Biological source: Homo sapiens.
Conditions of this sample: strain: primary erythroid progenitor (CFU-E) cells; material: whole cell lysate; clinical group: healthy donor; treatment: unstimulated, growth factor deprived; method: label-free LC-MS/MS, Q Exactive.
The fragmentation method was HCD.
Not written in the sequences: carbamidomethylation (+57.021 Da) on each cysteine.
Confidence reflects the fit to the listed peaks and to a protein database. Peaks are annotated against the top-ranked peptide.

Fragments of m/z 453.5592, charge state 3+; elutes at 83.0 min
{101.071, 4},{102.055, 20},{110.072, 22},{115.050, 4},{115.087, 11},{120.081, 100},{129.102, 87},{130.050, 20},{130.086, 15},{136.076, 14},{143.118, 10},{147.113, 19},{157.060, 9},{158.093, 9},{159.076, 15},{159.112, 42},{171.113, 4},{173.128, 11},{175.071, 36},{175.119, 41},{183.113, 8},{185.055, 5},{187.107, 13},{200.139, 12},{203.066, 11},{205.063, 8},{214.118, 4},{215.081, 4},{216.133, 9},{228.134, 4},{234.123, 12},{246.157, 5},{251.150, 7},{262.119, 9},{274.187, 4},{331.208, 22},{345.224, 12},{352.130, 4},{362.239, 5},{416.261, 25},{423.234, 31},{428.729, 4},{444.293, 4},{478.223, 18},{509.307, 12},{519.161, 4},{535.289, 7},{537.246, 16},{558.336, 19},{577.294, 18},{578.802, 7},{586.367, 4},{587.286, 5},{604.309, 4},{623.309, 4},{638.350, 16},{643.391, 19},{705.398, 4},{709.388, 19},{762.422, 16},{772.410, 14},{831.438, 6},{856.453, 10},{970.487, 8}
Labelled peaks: {"147.113": "y1 +K", "362.239": "y3 +SK", "509.307": "y4 +F", "638.350": "y5 +E", "709.388": "y6 +A", "856.453": "y7 +F", "428.729": "y7²⁺", "535.289": "y9²⁺ +VN", "578.802": "y10²⁺ +S", "203.066": "b2 +DS", "129.102": "y1-H2O", "130.086": "y1-NH3", "185.055": "b2-H2O", "175.071": "a2", "102.055": "imm E", "120.081": "imm F"}
Top hit: DSSVNFAEFSKK (99%)
Modifications: none
Chemical formula: C60H91N15O21
Monoisotopic mass: 1357.6514 Da
Backbone bonds with an ion: 8 of 11
Protein: High mobility group protein B2 (HMGB2, P26583)
Protein's organism: Homo sapiens
Residues the ladder does not order: D1-S2, V4-N5, S10-K11